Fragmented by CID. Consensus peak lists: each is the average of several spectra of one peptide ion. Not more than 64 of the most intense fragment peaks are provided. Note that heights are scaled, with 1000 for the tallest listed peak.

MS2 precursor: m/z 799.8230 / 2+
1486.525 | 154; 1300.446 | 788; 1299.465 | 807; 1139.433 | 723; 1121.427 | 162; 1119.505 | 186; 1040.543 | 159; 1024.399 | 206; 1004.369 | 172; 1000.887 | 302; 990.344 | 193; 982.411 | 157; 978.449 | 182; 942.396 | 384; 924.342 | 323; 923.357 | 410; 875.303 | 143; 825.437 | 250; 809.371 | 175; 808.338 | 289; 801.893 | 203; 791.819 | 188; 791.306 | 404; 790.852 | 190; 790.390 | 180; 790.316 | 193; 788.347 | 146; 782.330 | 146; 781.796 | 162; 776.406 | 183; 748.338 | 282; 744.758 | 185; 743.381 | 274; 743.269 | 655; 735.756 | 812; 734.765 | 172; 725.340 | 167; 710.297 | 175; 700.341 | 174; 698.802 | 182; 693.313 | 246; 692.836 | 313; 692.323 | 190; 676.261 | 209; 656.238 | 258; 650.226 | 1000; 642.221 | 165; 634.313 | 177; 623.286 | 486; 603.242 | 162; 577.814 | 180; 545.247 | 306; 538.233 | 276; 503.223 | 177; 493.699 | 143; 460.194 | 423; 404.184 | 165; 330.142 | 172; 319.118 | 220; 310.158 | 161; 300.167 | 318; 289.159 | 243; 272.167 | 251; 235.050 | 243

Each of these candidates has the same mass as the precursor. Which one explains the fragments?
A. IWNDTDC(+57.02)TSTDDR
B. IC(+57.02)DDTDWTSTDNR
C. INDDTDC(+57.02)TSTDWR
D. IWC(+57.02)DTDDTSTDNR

Answer: D
Compare the matched b and y ions: 4 for A, 4 for B, 1 for C and 14 for D.

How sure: secure
Peak assignments: a2+ (272.17); y2+ (289.16); b2+ (300.17); y3+ (404.18); b3+ (460.19); y11++ (650.23); b5+ (676.26); y6+ (693.31); y12-NH3++ (734.77); y12++ (743.27); y7-H2O+ (790.32); b6+ (791.31); y7+ (808.34); y8+ (923.36); y9+ (1024.40); y10-H2O+ (1121.43); y10+ (1139.43); y11+ (1299.47)